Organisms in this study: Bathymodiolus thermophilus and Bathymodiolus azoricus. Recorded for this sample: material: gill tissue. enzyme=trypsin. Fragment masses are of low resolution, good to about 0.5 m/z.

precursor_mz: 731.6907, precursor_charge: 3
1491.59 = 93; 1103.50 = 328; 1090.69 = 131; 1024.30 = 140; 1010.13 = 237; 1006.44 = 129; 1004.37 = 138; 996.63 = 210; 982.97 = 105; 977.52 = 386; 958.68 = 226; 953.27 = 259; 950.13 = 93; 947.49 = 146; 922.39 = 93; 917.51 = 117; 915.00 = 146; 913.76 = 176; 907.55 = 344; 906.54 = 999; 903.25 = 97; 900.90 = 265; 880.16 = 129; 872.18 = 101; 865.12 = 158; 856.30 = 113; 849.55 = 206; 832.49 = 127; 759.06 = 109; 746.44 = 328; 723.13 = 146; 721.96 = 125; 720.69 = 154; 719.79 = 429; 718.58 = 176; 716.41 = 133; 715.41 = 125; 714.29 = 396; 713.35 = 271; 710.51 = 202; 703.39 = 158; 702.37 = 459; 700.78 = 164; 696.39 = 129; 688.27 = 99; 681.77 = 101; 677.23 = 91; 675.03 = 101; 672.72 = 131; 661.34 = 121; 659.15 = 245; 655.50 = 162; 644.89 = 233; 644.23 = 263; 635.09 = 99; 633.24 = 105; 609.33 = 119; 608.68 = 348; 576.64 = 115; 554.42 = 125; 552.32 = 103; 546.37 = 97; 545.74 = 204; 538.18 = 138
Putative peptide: GIQEQM(ox)EN(deam)GVLAGFPLVDMK
Probability correct: 85%
Not ruled out: n/a
Mods: oxidation on M6 and deamidation on N8
Theoretical neutral mass: 2192.0493 Da
Precursor mass error: +0.4 ppm
Bonds covered: 10 of 19
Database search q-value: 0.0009
Neutral mass: 2192.050 Da
Order not fixed by the main ion series: G1-N8, P15-V17
Marked peaks: 906.54 is y8 | 702.37 is y6 | 977.52 is y9 | 608.68 is b11 2+ | 907.55 is y8 M+1 | 1103.50 is b10 | 900.90 is b17 2+ | 644.23 is b12 2+ | 958.68 is b18 2+ | 849.55 is y7 | 545.74 is y10 2+ | 947.49 is b8 | 1024.30 is b19 2+ | 1004.37 is b9 | 1090.69 is y10 | 832.49 is y7-NH3 or b7 | 552.32 is b10 2+